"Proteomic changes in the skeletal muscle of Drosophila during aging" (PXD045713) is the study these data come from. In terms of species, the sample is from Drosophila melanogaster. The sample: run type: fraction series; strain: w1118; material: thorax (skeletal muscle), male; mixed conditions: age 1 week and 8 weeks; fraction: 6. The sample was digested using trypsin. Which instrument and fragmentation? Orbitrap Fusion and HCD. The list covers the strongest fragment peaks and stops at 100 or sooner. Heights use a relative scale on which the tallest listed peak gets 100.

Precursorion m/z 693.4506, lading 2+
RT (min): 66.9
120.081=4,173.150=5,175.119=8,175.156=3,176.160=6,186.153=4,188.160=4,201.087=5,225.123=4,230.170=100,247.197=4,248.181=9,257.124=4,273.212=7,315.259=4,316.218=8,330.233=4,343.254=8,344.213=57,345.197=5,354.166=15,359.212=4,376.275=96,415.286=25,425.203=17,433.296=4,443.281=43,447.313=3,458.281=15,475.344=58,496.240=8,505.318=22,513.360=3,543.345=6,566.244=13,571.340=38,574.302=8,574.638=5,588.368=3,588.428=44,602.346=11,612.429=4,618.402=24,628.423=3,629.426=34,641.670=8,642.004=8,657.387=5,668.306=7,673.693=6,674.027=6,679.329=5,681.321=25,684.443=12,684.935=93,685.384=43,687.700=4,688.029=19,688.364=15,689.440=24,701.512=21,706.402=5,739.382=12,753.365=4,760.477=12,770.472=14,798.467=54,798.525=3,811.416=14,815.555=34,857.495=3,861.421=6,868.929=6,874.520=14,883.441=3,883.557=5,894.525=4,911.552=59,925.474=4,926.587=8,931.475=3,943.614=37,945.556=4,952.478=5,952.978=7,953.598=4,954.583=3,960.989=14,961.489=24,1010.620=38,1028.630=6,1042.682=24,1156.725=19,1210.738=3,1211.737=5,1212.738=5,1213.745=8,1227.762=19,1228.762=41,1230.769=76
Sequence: [+229.1629]-NVQNLIVK[+229.1629]
Probability correct: 99%
Modifications: a TMT 6/10/11-plex tag on the N-terminus and a TMT 6/10/11-plex tag on K8 | Precursor mass error: +4.2 ppm | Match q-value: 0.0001 | Protein: LP23833p (Dmel\CG10514, Q9VBT6) | Protein positions: 62-69 | Residues the ladder does not order: none
Peaks accounted for: 230.17 = tag ion, 376.28 = y1, 684.94 = p-NH3++, 911.55 = b6, 475.34 = y2, 344.21 = b1, 798.47 = b5, 588.43 = y3, 443.28 = b2, 685.38 = b4, 1010.62 = b7, 571.34 = b3, 943.61 = y6, 815.56 = y5, 415.29 = a2, 1042.68 = y7, 701.51 = y4, 770.47 = a5, 684.44 = p-H2O++, 316.22 = a1, 926.59 = y6-NH3, 543.35 = a3, 883.56 = a6, 657.39 = a4, 894.53 = b6-NH3, 798.53 = y5-NH3